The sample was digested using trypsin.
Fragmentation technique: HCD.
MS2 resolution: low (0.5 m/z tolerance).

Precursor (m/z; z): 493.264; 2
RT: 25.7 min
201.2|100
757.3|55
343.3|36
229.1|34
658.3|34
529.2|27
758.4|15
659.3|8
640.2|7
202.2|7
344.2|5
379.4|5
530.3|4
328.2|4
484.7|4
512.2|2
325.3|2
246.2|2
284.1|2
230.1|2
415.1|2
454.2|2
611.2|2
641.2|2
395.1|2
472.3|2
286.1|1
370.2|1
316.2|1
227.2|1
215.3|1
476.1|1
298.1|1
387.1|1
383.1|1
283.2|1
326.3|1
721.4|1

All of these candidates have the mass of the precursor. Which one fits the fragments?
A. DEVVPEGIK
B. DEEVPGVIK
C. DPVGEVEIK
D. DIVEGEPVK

The peptide is DIVEGEPVK (D). How many b and y ions does each candidate match? 1 for A, 0 for B, 1 for C and 9 for D.

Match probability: 99%
Fragment annotation: y2 +VK = 246.2, y3 +P = 343.3, y5 +GE = 529.2, y6 +E = 658.3, y7 +V = 757.3, y7²⁺ = 379.4, b2 +DI = 229.1, b3 +V = 328.2, y3-H2O = 325.3, y4-H2O = 454.2, y5-NH3 = 512.2, a2 = 201.2, y5 isotope = 530.3, y6 isotope = 659.3, y7 isotope = 758.4